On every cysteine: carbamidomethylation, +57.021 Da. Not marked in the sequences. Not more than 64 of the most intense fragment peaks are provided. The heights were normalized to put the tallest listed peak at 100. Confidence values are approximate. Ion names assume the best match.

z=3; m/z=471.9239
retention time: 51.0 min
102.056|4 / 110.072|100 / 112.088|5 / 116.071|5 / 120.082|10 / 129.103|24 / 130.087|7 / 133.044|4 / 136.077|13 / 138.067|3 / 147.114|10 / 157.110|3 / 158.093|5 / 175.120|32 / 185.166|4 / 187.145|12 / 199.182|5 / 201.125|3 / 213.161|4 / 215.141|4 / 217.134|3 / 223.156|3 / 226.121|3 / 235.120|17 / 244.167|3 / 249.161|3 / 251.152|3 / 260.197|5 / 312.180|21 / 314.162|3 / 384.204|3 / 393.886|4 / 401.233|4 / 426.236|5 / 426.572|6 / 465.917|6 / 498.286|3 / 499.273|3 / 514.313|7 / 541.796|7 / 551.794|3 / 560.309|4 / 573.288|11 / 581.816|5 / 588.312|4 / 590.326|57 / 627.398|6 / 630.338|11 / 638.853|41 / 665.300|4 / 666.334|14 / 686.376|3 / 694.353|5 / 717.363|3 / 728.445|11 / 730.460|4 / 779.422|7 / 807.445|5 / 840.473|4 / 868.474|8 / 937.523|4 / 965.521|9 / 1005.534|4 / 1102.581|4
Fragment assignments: 175.120 = y1 | 312.180 = y2 | 666.334 = y5 | 779.422 = y6 | 541.796 = y8++ | 590.326 = y9++ | 393.886 = y9+++ | 638.853 = y10++ | 426.236 = y10+++ | 235.120 = b2 | 1102.581 = b9 | 551.794 = b9++ | 157.110 = y1-H2O | 158.093 = y1-NH3 | 581.816 = y9-NH3++ | 630.338 = y10-NH3++ | 314.162 = b3-H2O | 465.917 = precursor-H2O+++ | 226.121 = int PQ | 401.233 = int PFR | 498.286 = int PPFR | 514.313 = int PFRL | 102.056 = Imm-E | 110.072 = Imm-H | 112.088 = Imm-R-NH3 | 120.082 = Imm-F | 426.572 = y10+++ M+1
Peptide call: HPPFRLPQEHR (prob. 99%)
Modified residues: none; Formula: C64H96N22O15; Calculated mass: 1412.7426 Da; Backbone bonds with an ion: 7 of 10; From protein: Condensin complex subunit 1 (NCAPD2, Q15021); Protein positions: 834-844; Precursor neutral mass: 1412.750 Da; Residues the ladder does not order: F4-R5, P7-E9

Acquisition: Biological source: Homo sapiens. Recorded for this sample: material: cell line; strain: IOSE397. Peptides were produced with trypsin as the protease. Fragmentation = HCD.